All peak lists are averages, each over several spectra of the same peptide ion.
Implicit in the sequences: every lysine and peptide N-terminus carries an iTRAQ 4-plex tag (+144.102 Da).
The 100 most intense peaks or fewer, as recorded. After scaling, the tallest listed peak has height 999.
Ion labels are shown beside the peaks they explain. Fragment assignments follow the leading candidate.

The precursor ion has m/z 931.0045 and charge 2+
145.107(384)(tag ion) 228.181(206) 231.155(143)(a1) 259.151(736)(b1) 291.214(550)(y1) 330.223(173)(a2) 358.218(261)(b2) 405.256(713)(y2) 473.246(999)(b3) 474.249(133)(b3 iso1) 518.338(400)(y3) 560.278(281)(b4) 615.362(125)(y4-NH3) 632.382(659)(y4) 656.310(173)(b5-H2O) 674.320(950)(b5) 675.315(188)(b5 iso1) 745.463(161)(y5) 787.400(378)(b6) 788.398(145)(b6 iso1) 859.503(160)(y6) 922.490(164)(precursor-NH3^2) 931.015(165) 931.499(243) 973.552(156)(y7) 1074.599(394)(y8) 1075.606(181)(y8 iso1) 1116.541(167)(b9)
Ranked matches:
1. NVDSNITNNINLNK	almost certain
Formula: C72[13C]6H133N23[15N]2O27; Intensity explained: 93%; Bonds covered: 13 of 13; Stretches of unproven order: none

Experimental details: The sample was obtained from Plasmodium falciparum. Fragmented using HCD.